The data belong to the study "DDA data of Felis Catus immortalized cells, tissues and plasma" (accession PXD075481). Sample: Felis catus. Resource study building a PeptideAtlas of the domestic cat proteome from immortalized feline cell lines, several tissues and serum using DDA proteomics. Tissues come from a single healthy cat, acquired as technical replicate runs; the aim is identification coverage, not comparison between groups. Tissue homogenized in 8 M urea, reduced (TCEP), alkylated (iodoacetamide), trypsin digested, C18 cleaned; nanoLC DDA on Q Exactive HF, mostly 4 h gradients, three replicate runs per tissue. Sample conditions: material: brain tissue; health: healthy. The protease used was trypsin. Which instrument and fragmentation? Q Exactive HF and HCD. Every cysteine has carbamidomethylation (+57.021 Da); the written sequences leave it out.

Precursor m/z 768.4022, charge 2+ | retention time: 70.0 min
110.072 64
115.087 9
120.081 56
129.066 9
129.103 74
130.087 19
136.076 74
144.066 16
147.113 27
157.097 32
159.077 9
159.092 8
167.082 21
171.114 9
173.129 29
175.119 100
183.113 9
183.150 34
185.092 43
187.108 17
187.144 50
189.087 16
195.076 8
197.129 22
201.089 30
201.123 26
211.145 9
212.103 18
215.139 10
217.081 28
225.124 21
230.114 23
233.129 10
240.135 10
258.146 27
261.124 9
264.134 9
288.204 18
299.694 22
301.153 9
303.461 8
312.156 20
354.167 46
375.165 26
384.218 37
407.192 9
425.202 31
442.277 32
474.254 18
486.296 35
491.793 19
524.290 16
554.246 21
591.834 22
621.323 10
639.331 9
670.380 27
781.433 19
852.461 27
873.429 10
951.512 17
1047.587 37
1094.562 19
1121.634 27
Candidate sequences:
* [-17.0265]-QLEAELAAERPGLR [0.99]
Modifications: cyclisation to pyroglutamate on the N-terminus | Precursor mass error: -13.3 ppm | Backbone bonds with an ion: 7 of 13 | Protein: Sepiapterin reductase (SPR, A0ABI7XKL8)
Ions assigned: y1 = 175.119 | y2 = 288.204 | y4 = 442.277 | y9++ = 491.793 | y11++ = 591.834 | b2 = 225.124 | b3 = 354.167 | b4 = 425.202 | b5 = 554.246 | b10 = 1094.562 | y7-NH3 = 781.433 | y8-NH3 = 852.461 | b4-H2O = 407.192 | a2 = 197.129